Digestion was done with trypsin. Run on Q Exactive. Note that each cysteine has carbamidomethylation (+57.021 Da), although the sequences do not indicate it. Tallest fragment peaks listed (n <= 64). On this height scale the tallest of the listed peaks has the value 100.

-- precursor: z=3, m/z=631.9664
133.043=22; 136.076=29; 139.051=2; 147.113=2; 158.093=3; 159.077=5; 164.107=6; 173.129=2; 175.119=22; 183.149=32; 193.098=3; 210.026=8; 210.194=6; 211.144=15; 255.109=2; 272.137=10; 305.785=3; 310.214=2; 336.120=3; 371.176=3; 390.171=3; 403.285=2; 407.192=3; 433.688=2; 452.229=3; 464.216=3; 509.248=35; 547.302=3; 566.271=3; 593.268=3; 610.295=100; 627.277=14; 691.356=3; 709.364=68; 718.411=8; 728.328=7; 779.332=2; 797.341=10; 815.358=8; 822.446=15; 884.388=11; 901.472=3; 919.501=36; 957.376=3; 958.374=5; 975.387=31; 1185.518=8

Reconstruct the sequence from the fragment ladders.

The 3+ precursor at m/z 631.9664 corresponds to a neutral mass of 1892.877 Da.

y fragments, read from the C-terminus, starting with one water and one proton (19.018):
y1 175.119: +156.101 = R
y3 452.229: +277.110 = a gap that fits N + Y (order open)
y4 509.248: +57.019 = G
y5 610.295: +101.047 = T
y6 709.364: +99.069 = V
y7 822.446: +113.082 = L/I
y8 919.501: +97.055 = P
Delta (MH+ - last y): 974.38 = a stretch of undetermined residues

Starting from a proton (1.007), the b series reads from the N-terminus:
b ion 407.192: +406.185 = a stretch of undetermined residues
b ion 464.216: +57.024 = G
b ion 627.277: +163.061 = Y
b ion 728.328: +101.051 = T
b ion 815.358: +87.030 = S
b ion 975.387: +160.029 = C(+57.02)
b ion 1185.518: +210.131 = a gap that fits L/I + P (order open)

These singly charged ions give only part of the sequence: (406.185 Da)GYTSCPLVTG(277.110 Da)R. Leu and Ile weigh the same, so both are written L.

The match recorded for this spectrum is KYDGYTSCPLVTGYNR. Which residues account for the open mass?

The gap of 406.185 is KYD, calculated 406.185.
The gap of 277.110 is YN, calculated 277.106.
The whole peptide comes to 1892.873 Da, against 1892.877 measured.

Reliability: firm, 99%
Peak identities:
- 133.043: immonium C(cam)
- 136.076: immonium Y
- 158.093: y1-NH3
- 159.077: internal TG
- 175.119: y1
- 183.149: internal PL-CO
- 211.144: internal PL
- 272.137: y2-NH3
- 310.214: internal PLV
- 336.120: internal YDG
- 371.176: internal CPL
- 390.171: b3-NH3
- 407.192: b3
- 452.229: y3
- 464.216: b4
- 509.248: y4
- 593.268: b10++
- 610.295: y5
- 627.277: b5
- 691.356: y6-H2O
- 709.364: y6
- 728.328: b6
- 797.341: b7-H2O
- 815.358: b7
- 822.446: y7
- 919.501: y8
- 957.376: b8-H2O
- 958.374: b8-NH3
- 975.387: b8
- 1185.518: b10